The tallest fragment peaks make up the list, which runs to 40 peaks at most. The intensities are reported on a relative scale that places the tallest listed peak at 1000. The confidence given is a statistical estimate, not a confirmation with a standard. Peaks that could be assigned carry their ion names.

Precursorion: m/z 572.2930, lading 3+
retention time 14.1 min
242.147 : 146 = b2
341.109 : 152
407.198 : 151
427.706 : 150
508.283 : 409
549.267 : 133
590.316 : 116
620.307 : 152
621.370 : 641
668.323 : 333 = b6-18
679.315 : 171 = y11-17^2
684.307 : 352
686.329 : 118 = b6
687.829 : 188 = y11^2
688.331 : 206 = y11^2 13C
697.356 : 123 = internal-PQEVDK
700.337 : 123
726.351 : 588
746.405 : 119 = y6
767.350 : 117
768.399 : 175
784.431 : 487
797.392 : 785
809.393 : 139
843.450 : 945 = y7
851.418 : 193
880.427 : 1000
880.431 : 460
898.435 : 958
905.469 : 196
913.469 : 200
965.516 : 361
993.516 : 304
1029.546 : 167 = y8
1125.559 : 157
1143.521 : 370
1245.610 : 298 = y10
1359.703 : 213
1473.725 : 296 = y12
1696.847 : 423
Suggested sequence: QIVETDWPQEVDKK
ID confidence: 90%
Competing matches: none
Mods: none | Chemical formula: C76H119N19O26 | Theoretical neutral mass: 1713.8574 Da | Intensity explained: 25% | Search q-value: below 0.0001 | Taxon: Saccharomyces cerevisiae | Measured neutral mass: 1713.857 Da

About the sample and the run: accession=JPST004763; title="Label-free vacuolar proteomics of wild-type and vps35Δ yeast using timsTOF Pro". Sample: Saccharomyces cerevisiae. Sample conditions: strain: BY4741; material: isolated vacuoles; genotype: vps35 deletion; time: stationary phase. Enzyme: trypsin. Instrument: timsTOF Pro.